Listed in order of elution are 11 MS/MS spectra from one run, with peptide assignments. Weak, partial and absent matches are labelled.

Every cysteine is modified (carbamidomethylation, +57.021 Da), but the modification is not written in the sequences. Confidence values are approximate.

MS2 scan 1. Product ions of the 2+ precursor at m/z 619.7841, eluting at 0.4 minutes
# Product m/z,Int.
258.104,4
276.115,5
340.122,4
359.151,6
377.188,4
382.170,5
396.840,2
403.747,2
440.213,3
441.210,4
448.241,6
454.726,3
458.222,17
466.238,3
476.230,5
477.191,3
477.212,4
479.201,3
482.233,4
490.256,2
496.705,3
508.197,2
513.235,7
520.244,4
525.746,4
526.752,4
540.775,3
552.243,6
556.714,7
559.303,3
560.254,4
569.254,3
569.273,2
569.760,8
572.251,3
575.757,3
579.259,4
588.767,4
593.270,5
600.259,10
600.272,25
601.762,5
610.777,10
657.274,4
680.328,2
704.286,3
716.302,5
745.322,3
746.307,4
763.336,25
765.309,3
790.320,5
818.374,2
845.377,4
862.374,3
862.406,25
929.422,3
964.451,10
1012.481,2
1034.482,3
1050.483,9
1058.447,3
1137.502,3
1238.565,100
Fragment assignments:
| m/z | ion |
|---|---|
| 258.104 | b3-H2O+ |
| 276.115 | b3+ |
| 340.122 | internal SHD |
| 359.151 | b4-H2O+ |
| 382.170 | y6++ |
| 448.241 | a5+ |
| 458.222 | b5-H2O+ |
| 476.230 | b5+ |
| 482.233 | y8++ |
| 513.235 | y4+ |
| 525.746 | y9++ |
| 560.254 | y10-H2O++ |
| 569.254 | y10++ |
| 600.272 | y5+ |
| 610.777 | precursor-H2O++ |
| 745.322 | y6-H2O+ |
| 746.307 | y6-NH3+ |
| 763.336 | y6+ |
| 845.377 | b8-H2O+ |
| 862.406 | y7+ |
| 1050.483 | y9+ |
| 1137.502 | y10+ |
| 1238.565 | precursor+ |
Match: TSSTVYSHDNK, probability 0.99
Mods: none | Neutral mass: 1237.554 Da

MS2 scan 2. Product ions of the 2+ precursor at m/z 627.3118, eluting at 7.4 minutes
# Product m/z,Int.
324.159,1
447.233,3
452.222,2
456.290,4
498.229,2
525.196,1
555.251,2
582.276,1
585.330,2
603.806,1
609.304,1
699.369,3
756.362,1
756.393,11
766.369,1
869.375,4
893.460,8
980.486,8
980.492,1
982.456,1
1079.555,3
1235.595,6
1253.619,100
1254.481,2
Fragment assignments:
| m/z | ion |
|---|---|
| 447.233 | y8++ |
| 456.290 | y4+ |
| 498.229 | b5+ |
| 555.251 | b6+ |
| 585.330 | y5+ |
| 699.369 | y6+ |
| 756.393 | y7+ |
| 869.375 | b9+ |
| 893.460 | y8+ |
| 980.492 | y9+ |
| 982.456 | b10+ |
| 1079.555 | y10+ |
| 1253.619 | precursor+ |
Match: SSVSHGNEAIPR, probability 0.99
Mods: none | Neutral mass: 1252.609 Da

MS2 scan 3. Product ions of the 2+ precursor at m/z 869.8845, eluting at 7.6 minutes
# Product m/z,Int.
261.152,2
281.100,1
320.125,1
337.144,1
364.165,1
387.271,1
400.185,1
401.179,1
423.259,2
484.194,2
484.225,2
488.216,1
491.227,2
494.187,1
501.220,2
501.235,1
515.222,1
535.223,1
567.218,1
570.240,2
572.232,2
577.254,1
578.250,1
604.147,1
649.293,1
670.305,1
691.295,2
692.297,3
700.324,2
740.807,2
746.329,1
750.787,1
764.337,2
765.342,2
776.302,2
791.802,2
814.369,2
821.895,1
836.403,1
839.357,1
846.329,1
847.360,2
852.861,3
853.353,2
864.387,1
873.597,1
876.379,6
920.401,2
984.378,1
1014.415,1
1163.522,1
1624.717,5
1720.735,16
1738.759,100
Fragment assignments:
| m/z | ion |
|---|---|
| 261.152 | y2+ |
| 400.185 | b4+ |
| 484.194 | b5-NH3+ |
| 501.235 | b5+ |
| 577.254 | y5+ |
| 670.305 | y12++ |
| 691.295 | y6+ |
| 764.337 | y14++ |
| 876.379 | y8+ |
| 920.401 | b9+ |
| 1624.717 | y15+ |
| 1738.759 | precursor+ |
Match: NPSTTSFQGQNSNDNK, probability 0.90
Mods: none | Neutral mass: 1737.754 Da

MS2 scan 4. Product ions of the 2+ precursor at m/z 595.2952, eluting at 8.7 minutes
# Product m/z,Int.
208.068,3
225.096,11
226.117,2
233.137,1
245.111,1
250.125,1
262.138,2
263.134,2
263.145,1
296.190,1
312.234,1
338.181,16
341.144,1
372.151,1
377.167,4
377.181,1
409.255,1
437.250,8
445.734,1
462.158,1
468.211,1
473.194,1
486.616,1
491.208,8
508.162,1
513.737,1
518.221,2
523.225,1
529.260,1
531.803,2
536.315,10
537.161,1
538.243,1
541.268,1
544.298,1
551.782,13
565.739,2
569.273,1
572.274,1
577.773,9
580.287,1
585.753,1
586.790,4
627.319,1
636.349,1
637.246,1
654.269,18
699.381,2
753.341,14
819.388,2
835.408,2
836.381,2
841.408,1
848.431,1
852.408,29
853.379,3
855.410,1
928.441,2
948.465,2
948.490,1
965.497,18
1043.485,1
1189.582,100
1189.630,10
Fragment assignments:
| m/z | ion |
|---|---|
| 225.096 | b2+ |
| 245.111 | y2-NH3+ |
| 262.138 | y2+ |
| 338.181 | b3+ |
| 377.167 | y3+ |
| 377.181 | y6++ |
| 409.255 | a4+ |
| 437.250 | b4+ |
| 473.194 | y4-H2O+ |
| 491.208 | y4+ |
| 513.737 | b9-NH3++ |
| 536.315 | b5+ |
| 551.782 | y9++ |
| 586.790 | precursor-NH3++ |
| 637.246 | y5-NH3+ |
| 654.269 | y5+ |
| 699.381 | b6+ |
| 753.341 | y6+ |
| 852.408 | y7+ |
| 928.441 | b8+ |
| 948.465 | y8-NH3+ |
| 965.497 | y8+ |
| 1043.485 | b9+ |
| 1189.582 | precursor+ |
Match: SHIVVYNDDK, probability 0.99
Mods: none | Neutral mass: 1188.576 Da

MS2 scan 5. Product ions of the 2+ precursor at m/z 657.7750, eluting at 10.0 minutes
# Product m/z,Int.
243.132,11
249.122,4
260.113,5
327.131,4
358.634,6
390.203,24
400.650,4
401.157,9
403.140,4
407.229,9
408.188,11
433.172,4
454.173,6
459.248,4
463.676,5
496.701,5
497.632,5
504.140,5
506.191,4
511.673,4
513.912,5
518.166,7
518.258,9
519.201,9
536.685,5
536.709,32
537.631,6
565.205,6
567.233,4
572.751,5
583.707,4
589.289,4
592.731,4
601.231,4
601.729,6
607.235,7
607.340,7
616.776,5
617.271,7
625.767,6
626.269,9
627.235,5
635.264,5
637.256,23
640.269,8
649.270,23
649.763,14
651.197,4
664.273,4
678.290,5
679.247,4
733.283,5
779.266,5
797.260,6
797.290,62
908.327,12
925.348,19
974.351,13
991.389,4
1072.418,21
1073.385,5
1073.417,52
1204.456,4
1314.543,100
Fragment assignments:
| m/z | ion |
|---|---|
| 243.132 | b2+ |
| 390.203 | b3+ |
| 403.140 | internal QCN |
| 408.188 | y3+ |
| 454.173 | y7-H2O++ |
| 506.191 | y4-NH3+ |
| 518.166 | internal QCND |
| 518.258 | b4+ |
| 536.709 | y8++ |
| 565.205 | internal EFQC |
| 601.231 | y9++ |
| 637.256 | y5+ |
| 649.270 | precursor-NH3++ |
| 678.290 | b5+ |
| 779.266 | y6-H2O+ |
| 797.290 | y6+ |
| 908.327 | y7-NH3+ |
| 925.348 | y7+ |
| 1072.418 | y8+ |
| 1314.543 | precursor+ |
Match: LEFQCNDNM[+15.9949]K, probability 0.99
Mods: oxidation on M9 | Neutral mass: 1313.535 Da

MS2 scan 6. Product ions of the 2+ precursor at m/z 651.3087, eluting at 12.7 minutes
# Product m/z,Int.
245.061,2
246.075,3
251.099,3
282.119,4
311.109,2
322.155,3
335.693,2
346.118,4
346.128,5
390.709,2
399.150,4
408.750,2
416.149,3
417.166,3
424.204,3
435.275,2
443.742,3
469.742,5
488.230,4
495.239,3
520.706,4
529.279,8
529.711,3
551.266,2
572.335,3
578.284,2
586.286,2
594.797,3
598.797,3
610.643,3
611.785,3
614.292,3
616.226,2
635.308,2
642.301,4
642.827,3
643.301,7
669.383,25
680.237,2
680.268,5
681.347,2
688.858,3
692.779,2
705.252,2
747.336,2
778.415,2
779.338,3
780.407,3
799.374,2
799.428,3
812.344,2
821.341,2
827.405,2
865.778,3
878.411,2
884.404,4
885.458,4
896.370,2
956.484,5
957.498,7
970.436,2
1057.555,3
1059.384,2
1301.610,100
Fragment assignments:
| m/z | ion |
|---|---|
| 346.128 | b3+ |
| 390.709 | y6-H2O++ |
| 399.150 | b4-H2O+ |
| 417.166 | b4+ |
| 435.275 | y3+ |
| 469.742 | y8-H2O++ |
| 529.279 | y9++ |
| 572.335 | y4+ |
| 642.301 | precursor-H2O++ |
| 669.383 | y5+ |
| 885.458 | y7+ |
| 1057.555 | y9+ |
Match: DETASEPHFLR, probability 0.99
Mods: none | Neutral mass: 1300.603 Da

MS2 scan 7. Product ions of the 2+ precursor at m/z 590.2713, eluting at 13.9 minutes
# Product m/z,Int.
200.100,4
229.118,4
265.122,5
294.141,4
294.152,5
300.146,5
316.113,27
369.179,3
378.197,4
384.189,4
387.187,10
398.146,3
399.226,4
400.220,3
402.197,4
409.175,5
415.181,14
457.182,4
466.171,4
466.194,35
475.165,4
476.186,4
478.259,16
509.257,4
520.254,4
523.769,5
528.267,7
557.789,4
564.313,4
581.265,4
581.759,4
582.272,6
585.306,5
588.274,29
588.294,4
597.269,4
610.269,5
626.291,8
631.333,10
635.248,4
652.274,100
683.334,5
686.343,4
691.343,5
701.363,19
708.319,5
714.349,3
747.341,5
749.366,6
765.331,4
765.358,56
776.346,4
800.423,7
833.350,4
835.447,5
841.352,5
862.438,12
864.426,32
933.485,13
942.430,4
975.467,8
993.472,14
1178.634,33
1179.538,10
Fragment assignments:
| m/z | ion |
|---|---|
| 229.118 | internal EV |
| 294.152 | y2+ |
| 316.113 | b3+ |
| 387.187 | a4+ |
| 402.197 | y4-CH4SO+ |
| 409.175 | y3+ |
| 415.181 | b4+ |
| 466.194 | y4+ |
| 528.267 | b5+ |
| 581.265 | precursor-H2O++ |
| 581.759 | precursor-NH3++ |
| 588.274 | y5-CH4SO+ |
| 635.248 | y5-NH3+ |
| 652.274 | y5+ |
| 701.363 | y6-CH4SO+ |
| 714.349 | b6+ |
| 747.341 | y6-H2O+ |
| 765.358 | y6+ |
| 864.426 | y7+ |
| 975.467 | y8-H2O+ |
| 993.472 | y8+ |
| 1179.538 | precursor+ |
Match: GEEVIWGDM[+15.9949]K, probability 0.99
Mods: oxidation on M9 | Neutral mass: 1178.528 Da

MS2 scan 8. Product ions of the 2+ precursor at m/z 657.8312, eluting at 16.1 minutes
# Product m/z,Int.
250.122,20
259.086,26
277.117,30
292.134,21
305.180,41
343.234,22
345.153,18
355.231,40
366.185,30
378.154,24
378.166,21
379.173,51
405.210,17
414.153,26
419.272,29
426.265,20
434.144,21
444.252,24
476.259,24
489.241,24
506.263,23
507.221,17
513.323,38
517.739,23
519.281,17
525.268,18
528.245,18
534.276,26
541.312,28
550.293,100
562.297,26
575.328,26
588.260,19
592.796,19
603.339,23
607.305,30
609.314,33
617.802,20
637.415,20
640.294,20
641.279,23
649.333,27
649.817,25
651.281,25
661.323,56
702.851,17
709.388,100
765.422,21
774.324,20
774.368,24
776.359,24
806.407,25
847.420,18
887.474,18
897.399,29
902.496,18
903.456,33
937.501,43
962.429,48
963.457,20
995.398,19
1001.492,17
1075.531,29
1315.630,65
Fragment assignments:
| m/z | ion |
|---|---|
| 305.180 | y3+ |
| 378.166 | b3+ |
| 525.268 | y9-NH3++ |
| 588.260 | b5-H2O+ |
| 607.305 | y10++ |
| 709.388 | y6+ |
| 897.399 | b7+ |
| 937.501 | y8+ |
Match: TFEEVYQITGK, probability 0.98
Mods: none | Neutral mass: 1313.648 Da

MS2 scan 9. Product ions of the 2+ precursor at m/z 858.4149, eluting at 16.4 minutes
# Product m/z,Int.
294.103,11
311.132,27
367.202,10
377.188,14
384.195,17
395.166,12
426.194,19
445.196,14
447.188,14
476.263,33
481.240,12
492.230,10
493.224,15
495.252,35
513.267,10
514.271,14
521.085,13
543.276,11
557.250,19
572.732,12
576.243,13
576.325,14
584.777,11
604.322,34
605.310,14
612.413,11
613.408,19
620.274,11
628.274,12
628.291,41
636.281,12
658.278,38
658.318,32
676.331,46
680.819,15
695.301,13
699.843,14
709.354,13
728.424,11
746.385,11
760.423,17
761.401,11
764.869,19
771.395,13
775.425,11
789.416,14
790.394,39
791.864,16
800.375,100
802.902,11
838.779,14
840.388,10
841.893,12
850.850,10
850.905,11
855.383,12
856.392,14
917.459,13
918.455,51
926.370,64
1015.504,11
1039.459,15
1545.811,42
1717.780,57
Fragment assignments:
| m/z | ion |
|---|---|
| 557.250 | b4+ |
| 699.843 | y12-NH3++ |
| 856.392 | b7+ |
| 917.459 | y8+ |
Match: NWQQEIGEQDEVLK, probability 0.60; alternatively anything else, probability 0.40
Neutral mass: 1714.815 Da

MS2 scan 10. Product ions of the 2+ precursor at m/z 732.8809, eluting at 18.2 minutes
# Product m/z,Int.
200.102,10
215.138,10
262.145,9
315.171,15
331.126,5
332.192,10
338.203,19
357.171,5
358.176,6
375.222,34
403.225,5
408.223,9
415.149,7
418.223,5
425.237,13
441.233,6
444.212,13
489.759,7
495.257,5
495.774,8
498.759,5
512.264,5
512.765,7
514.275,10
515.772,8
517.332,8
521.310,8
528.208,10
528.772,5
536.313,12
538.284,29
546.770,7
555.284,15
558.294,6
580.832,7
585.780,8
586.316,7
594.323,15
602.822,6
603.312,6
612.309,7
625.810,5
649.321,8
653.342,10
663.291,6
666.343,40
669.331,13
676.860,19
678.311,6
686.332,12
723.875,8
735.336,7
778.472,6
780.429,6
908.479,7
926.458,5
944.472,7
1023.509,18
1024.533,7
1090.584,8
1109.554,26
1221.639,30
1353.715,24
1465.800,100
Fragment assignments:
| m/z | ion |
|---|---|
| 215.138 | a2+ |
| 331.126 | internal SNE |
| 338.203 | b3-H2O+ |
| 375.222 | y3+ |
| 425.237 | b4-H2O+ |
| 538.284 | y4+ |
| 546.770 | y9-NH3++ |
| 603.312 | y10-NH3++ |
| 649.321 | y5-NH3+ |
| 666.343 | y5+ |
| 686.332 | b6+ |
| 723.875 | precursor-H2O++ |
| 908.479 | y7+ |
| 1109.554 | y9+ |
Match: EILSNELQYIDK, probability 0.99
Mods: none | Neutral mass: 1463.747 Da

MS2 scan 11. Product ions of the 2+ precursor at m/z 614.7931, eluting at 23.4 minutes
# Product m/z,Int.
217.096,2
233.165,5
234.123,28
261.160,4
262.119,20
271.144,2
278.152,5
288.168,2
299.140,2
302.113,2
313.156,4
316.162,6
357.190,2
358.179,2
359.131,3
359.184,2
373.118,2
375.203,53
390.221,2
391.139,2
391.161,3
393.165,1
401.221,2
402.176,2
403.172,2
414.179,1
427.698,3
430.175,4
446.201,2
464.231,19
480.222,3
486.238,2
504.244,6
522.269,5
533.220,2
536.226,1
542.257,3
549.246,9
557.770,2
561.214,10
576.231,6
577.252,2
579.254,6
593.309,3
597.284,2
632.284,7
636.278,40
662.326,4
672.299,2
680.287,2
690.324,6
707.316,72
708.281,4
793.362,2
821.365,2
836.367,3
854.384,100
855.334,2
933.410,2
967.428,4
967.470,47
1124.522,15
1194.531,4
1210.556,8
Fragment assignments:
| m/z | ion |
|---|---|
| 233.165 | internal FL-CO |
| 234.123 | a2+ |
| 261.160 | internal FL |
| 262.119 | b2+ |
| 278.152 | y2+ |
| 302.113 | internal DW |
| 357.190 | b3-H2O+ |
| 358.179 | b3-NH3+ |
| 375.203 | b3+ |
| 391.161 | internal FAGD |
| 427.698 | y7++ |
| 464.231 | y3+ |
| 522.269 | b4+ |
| 557.770 | y9++ |
| 579.254 | y4+ |
| 593.309 | b5+ |
| 636.278 | y5+ |
| 707.316 | y6+ |
| 836.367 | y7-H2O+ |
| 854.384 | y7+ |
| 967.470 | y8+ |
Match: NFLFAGDWMK, probability 0.90
Mods: none | Neutral mass: 1227.572 Da

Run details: Origin (species): Saccharomyces cerevisiae. Sample conditions: strain: BY4741; material: isolated vacuoles; genotype: wild type; time: stationary phase. Protease for the digest: trypsin.